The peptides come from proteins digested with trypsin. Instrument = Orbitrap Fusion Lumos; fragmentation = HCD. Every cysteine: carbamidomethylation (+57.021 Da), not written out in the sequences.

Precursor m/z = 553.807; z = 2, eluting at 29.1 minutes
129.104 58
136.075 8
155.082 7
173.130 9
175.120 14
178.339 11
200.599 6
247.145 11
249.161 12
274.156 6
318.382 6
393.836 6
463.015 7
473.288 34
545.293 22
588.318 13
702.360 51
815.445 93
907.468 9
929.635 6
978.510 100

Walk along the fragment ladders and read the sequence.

Given a precursor m/z of 553.807 and a charge of 2+, the neutral mass equals 1105.599 Da.

y series | from C-terminus | start H2O + H+ (19.018):
y1 175.120: +156.102 = R
y? 473.288: +298.168 = a gap (residues unknown)
y? 588.318: +115.030 = D
y? 702.360: +114.042 = N
y? 815.445: +113.085 = L/I
y? 978.510: +163.065 = Y
From: last y ion; to: whole peptide (MH+); difference: 128.10 = K

Sequence with mass gaps: KYLND{298.168}R. Any L could be I.

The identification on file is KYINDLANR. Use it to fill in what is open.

- LAN: calculated 298.164, observed 298.168
Whole peptide: calculated 1105.588 Da, measured 1105.599.

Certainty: 0.99
Peak assignments:
y8+: 978.510
y7+: 815.445
y6+: 702.360
y4+: 473.288
precursor-NH3++: 545.293
y1+: 175.120
y5+: 588.318
Y immonium: 136.075
b2-H2O+: 274.156